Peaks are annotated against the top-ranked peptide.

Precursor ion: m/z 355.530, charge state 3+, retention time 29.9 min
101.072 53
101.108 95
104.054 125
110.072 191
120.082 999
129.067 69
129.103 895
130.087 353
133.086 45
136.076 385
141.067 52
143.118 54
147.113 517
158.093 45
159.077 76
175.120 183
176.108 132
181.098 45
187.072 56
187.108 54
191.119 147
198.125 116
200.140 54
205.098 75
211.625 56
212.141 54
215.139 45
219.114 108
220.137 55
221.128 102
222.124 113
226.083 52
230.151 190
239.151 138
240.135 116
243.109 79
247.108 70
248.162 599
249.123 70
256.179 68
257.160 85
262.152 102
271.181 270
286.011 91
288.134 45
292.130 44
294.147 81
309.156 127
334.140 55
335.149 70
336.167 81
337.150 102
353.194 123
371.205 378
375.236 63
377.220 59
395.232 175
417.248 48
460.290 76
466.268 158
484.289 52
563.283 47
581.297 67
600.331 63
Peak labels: 101.072 [immonium Q], 101.108 [a1], 120.082 [immonium F], 129.103 [y1-H2O], 130.087 [y1-NH3], 147.113 [y1], 159.077 [DA-CO internal], 187.072 [DA internal], 191.119 [AF-CO internal], 219.114 [AF internal], 221.128 [FT-CO internal], 230.151 [y2-H2O], 239.151 [b2-H2O], 240.135 [b2-NH3], 243.109 [QN internal], 248.162 [y2], 249.123 [FT internal], 257.160 [b2], 334.140 [DAF internal], 353.194 [b3-H2O], 371.205 [b3], 377.220 [y3-H2O], 395.232 [y3], 466.268 [y4], 484.289 [b4], 563.283 [y5-H2O], 581.297 [y5]
Top candidate: KQNLDAFTK (99%)
PTMs: none
Elemental formula: C47H77N13O15
Theoretical neutral mass: 1063.5662 Da
Share of listed intensity explained: 63%
Bond coverage: 7 of 8
Species: Drosophila melanogaster
Precursor neutral mass: 1063.568 Da
Residues whose order the peaks leave open: K1-Q2

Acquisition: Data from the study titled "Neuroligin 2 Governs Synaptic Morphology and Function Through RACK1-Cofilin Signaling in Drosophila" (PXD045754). Taxonomy: Drosophila melanogaster. Sample conditions: extract: affinity pull-down. The protease here was trypsin. Data were collected with HCD fragmentation on Q Exactive.